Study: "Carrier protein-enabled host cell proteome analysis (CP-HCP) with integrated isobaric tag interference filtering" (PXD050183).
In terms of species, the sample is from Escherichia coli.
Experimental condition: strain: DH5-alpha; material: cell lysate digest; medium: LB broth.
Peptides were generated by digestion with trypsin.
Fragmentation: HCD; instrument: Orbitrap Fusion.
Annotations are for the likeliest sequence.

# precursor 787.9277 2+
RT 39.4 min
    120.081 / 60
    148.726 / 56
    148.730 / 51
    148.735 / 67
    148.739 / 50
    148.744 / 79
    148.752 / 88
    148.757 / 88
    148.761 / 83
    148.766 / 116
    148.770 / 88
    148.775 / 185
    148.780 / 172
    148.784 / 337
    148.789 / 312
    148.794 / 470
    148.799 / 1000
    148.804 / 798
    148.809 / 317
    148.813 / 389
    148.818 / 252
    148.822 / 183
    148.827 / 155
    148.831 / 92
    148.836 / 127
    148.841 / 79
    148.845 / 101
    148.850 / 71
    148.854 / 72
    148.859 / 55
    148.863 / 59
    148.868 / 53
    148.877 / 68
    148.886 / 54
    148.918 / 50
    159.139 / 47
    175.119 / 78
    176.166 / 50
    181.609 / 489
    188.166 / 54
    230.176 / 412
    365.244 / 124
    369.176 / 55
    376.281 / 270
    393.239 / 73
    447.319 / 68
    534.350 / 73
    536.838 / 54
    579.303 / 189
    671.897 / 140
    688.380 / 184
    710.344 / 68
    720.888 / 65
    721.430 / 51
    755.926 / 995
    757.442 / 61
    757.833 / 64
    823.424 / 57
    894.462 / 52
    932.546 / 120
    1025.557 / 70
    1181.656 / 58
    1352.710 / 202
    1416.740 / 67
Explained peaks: 365.244 (a1) | 376.281 (y1) | 393.239 (b1) | 447.319 (y2) | 534.350 (y3) | 579.303 (b3) | 710.344 (b4) | 755.926 (parent-64^2+) | 823.424 (b5) | 894.462 (b6)
Matches:
1) [+229.1629]-YADMLAM[+15.9949]SAK[+229.1629] (highly likely, 90%)
Mods: a TMT 6/10/11-plex tag on the N-terminus, oxidation on M7 and a TMT 6/10/11-plex tag on K10
Molecular formula: C63[13C]8H117N13[15N]2O20S2
Calculated monoisotopic mass: 1573.8250 Da
Precursor mass error: +10.1 ppm
Backbone bonds with an ion: 8 of 9
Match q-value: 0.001
Protein: Tryptophanase (tnaA, Q8XB34)
Taxon: Escherichia coli
Measured neutral mass: 1573.841 Da